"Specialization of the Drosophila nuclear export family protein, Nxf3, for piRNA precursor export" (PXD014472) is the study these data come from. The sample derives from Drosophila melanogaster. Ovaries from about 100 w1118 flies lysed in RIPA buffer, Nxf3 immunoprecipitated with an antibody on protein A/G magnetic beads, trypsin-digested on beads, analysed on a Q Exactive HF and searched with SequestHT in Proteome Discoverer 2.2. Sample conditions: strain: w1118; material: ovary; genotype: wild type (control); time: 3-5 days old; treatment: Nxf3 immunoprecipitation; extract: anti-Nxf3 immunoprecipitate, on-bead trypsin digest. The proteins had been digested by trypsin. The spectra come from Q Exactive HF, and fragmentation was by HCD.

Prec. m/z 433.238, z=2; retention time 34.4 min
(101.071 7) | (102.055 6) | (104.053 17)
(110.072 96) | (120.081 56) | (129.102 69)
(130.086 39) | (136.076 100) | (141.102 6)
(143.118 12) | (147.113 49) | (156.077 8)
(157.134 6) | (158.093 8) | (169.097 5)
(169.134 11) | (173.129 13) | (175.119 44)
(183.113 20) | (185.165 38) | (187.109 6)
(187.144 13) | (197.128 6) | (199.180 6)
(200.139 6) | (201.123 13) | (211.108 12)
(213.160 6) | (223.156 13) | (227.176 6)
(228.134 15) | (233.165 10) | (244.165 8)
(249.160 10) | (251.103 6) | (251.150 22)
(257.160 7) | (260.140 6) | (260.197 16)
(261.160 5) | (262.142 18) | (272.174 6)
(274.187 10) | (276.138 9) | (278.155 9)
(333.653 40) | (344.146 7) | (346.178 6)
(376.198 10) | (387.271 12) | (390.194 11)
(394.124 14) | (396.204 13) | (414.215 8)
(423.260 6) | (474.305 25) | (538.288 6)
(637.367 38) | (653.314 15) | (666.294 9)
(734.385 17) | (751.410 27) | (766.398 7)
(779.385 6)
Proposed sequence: VIDDYLK [99%]
Modifications: none
Formula: C40H64N8O13
Calculated monoisotopic mass: 864.4593 Da
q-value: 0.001
Stretches of unproven order: none
Peak identities: 136.076 = Y immonium; 129.102 = y(1)-H2O; 147.113 = y(1); 130.086 = y(1)-NH3; 185.165 = a(2); 260.197 = y(2); 653.314 = y(5); 394.124 = int DDY; 344.146 = int IDD; 766.398 = y(6); 213.160 = b(2); 423.260 = y(3); 538.288 = y(4)
Further peaks fit a co-eluting peptide: LNYSLVR, charge 2, m/z 432.75; its peaks: 175.119 = y(1); 228.134 = b(2); 274.187 = y(2); 387.271 = y(3); 474.305 = y(4); 637.367 = y(5); 751.410 = y(6)